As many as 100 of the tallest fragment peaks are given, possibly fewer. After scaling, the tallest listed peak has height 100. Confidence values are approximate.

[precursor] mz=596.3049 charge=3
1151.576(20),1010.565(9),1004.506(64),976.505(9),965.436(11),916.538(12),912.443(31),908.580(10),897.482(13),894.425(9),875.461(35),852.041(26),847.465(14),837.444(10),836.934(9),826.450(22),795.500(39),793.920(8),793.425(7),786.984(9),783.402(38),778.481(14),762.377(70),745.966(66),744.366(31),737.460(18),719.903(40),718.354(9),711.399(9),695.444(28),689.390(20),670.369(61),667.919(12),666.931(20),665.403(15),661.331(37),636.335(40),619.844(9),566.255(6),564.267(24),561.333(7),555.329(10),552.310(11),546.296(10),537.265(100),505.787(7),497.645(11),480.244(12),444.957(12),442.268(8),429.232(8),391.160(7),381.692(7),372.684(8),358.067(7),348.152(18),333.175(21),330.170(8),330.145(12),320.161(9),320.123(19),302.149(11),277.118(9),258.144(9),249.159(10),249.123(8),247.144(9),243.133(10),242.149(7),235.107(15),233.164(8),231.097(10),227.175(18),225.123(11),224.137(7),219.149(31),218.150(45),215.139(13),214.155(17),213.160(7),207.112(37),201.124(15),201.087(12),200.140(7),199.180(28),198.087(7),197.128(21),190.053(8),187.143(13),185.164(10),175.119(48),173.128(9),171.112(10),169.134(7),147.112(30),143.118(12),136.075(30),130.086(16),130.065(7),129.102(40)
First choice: LRFEDTLEFVGFDAK
Match probability: 0.99
Modifications: none; Theoretical neutral mass: 1785.8938 Da; Precursor mass error: -0.5 ppm; Explained intensity: 39%; Backbone bonds with an ion: 10 of 14; Precursor neutral mass: 1785.893 Da; Order not fixed by the main ion series: L1-D5
Identified fragments: 147.112 y1 | 218.150 y2 | 333.175 y3 | 480.244 y4 | 537.265 y5 | 636.335 y6 | 783.402 y7 | 912.443 y8 | 661.331 b5 | 762.377 b6 | 381.692 b6^2 | 875.461 b7 | 1004.506 b8 | 1151.576 b9 | 129.102 y1-H2O | 130.086 y1-NH3 | 200.140 y2-H2O | 201.124 y2-NH3 | 744.366 b6-H2O | 372.684 b6-H2O^2 | 429.232 b7-H2O^2 | 847.465 a7 | 976.505 a8 | 320.123 internal GFD | 391.160 internal GFDA

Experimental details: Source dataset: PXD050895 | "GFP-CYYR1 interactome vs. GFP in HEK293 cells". Source species: Homo sapiens. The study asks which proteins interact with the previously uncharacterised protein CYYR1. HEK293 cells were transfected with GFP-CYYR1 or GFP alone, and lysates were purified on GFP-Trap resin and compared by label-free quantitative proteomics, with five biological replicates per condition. Conditions of this sample: strain: HEK293; material: cell lysate; extract: GFP-Trap affinity pull-down. Protease: trypsin. Precursors were fragmented using HCD; instrument: Q Exactive HF-X.